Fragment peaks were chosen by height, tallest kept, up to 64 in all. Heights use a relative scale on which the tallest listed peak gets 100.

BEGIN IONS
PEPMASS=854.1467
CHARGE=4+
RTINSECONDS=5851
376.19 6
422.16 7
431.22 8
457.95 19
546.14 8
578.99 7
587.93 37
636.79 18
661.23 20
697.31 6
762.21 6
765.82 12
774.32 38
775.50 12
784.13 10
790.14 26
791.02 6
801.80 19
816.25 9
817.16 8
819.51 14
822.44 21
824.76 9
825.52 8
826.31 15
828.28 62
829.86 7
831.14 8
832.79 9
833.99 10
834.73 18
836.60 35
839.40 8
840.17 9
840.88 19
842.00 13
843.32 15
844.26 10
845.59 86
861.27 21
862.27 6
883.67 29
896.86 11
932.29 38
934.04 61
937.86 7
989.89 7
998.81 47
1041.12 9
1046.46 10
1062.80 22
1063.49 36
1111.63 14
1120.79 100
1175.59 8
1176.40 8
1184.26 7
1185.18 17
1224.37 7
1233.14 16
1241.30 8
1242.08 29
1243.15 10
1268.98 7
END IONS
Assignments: y11^2 = 697.31, y13^2 = 826.31, y14^2 = 883.67, y15^2 = 934.04, y16^2 = 998.81, y17^2 = 1062.80, y18^2 = 1120.79, y19^2 = 1184.26, y19^3 = 790.14, y20^2 = 1241.30, y20^3 = 828.28, b3 = 546.14, b4 = 661.23, b5 = 774.32, b6 = 861.27, b7 = 932.29, b8 = 1046.46, b9^2 = 587.93, b13^2 = 824.76, y19-H2O^2 = 1175.59, b6-H2O = 843.32, b6-H2O 13C = 844.26, b6 13C = 862.27
Candidates:
  [+229.1629]-QGMDLSANQDEETDQETFQLEIDRDTR (confidence 99%)
Molecular formula: C136[13C]4H222N39[15N]O57S
Calculated monoisotopic mass: 3412.5528 Da
Mass error: +1.4 ppm
Cleavages seen: 13 of 26
Protein: Fascin (Fscn1, Q61553)
Protein positions: 277-303
Protein's organism: Mus musculus
Neutral mass: 3412.558 Da
Order taken from the database: Q1-M3, Q15-E16, T17-R27

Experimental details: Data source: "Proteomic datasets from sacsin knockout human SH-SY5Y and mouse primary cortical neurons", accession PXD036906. Source organism: Mus musculus. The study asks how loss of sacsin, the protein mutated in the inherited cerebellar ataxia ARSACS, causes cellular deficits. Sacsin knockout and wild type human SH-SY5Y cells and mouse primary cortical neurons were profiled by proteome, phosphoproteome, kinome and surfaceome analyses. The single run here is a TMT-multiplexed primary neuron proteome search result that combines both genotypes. Proteolysis: trypsin. The fragments were produced by CID. Expect fragment mass errors of up to 0.5 m/z.